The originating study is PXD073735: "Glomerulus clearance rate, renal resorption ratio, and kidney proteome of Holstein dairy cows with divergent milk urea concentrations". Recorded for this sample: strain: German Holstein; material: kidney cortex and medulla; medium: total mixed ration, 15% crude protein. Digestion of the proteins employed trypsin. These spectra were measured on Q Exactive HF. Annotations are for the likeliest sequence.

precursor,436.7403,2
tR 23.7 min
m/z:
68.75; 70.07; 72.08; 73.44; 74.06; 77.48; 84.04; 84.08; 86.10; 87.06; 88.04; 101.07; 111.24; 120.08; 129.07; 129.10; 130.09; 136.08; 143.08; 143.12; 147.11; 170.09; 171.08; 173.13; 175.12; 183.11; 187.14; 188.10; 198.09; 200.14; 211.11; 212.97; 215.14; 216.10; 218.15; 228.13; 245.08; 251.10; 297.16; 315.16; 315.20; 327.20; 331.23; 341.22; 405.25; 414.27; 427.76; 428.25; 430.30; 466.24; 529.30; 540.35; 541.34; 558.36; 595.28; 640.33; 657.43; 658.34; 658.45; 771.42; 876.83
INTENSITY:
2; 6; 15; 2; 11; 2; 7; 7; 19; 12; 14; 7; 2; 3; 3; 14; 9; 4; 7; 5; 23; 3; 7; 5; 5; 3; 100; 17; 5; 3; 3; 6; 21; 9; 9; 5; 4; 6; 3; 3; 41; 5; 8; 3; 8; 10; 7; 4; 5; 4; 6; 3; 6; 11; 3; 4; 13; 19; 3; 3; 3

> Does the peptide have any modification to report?
No.

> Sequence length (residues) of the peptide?
Peptide length = 8 residues.

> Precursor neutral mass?
In daltons, 871.466, from (m/z − 1.00728) × 2.

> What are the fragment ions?
y1 147.11, y2 218.15, y3 315.20, y4 414.27, y5 529.30, y6 658.34, y7 771.42, b2 215.14, y1-H2O 129.10, y1-NH3 130.09, y2-H2O 200.14, y6-H2O 640.33, a1 74.06, a2 187.14, int ED 245.08, immonium P 70.07, immonium V 72.08, immonium E-H2O 84.04, immonium K-NH3 84.08, immonium L/I 86.10, immonium D 88.04

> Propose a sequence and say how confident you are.
TLEDVPAK [secure, 99%]